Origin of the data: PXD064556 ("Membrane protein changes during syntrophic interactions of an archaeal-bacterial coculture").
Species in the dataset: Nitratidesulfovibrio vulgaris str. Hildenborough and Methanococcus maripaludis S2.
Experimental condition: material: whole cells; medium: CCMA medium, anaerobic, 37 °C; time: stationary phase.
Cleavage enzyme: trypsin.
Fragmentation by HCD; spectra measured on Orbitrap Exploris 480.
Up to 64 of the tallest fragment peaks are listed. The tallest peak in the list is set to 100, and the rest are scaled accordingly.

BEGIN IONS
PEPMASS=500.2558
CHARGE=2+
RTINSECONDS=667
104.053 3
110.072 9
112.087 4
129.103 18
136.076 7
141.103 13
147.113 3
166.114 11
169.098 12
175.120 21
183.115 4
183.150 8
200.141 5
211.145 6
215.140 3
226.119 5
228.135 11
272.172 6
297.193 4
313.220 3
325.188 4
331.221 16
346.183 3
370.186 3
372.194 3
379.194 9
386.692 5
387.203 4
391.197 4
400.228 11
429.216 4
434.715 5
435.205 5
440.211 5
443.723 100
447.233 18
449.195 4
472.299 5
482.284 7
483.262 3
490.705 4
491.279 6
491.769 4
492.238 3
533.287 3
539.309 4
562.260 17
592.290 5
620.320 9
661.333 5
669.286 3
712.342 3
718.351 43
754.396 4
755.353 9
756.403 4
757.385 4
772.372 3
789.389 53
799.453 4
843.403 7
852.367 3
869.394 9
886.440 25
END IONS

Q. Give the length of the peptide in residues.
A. Residue count: 7.

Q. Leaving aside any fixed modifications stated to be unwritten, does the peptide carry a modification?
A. No modifications to list.

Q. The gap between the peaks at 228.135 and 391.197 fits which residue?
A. Gap: 163.062 | Match: tyrosine (Y) | Residue mass: 163.063

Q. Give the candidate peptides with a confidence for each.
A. LNYYDRR - fairly confident

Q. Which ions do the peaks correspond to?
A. 112.087 -> imm. R-NH3 | 136.076 -> imm. Y | 175.120 -> y1+ | 200.141 -> a2+ | 228.135 -> b2+ | 331.221 -> y2+ | 386.692 -> y5++ | 391.197 -> b3+ | 435.205 -> y6-NH3++ | 592.290 -> y4-NH3+ | 669.286 -> b5+ | 755.353 -> y5-NH3+ | 772.372 -> y5+ | 869.394 -> y6-NH3+
Probably mixed in: IPAGVDTGNR, 2+, precursor 500.27. Ions: 211.145 -> b2+ | 346.183 -> y3+ | 447.233 -> y4+ | 562.260 -> y5+ | 661.333 -> y6+ | 718.351 -> y7+ | 789.389 -> y8+ | 886.440 -> y9+